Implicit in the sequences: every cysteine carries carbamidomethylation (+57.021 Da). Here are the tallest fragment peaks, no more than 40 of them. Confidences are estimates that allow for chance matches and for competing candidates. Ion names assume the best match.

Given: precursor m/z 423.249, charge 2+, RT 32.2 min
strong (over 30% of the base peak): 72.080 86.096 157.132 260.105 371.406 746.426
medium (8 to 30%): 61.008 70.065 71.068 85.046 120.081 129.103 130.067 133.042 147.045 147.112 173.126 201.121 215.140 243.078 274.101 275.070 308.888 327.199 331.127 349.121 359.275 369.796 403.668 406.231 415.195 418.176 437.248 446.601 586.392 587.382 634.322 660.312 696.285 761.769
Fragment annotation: 72.080 -> Imm-V | 86.096 -> Imm-L/I | 129.103 -> y1-H2O | 133.042 -> Imm-C(cam) | 147.112 -> y1 | 260.105 -> b2 | 586.392 -> y5 | 746.426 -> y6
Shortlist:
#1 VCNIVLK (90%)
Modifications: only the fixed ones
Formula: C37H68N10O10S
Protein match: C2H2-type domain-containing protein (L484_001594, W9R6I8)
Residues: 42-48
Residues the ladder does not order: N3-L6

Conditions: Species of origin: Morus alba. The sample: material: suspension culture cells; extract: total protein, phenol extraction, tryptic digest; time: 24 h. Cleaved with trypsin. Fragment spectra were generated by CID and measured on 6550 iFunnel Q-TOF LC/MS.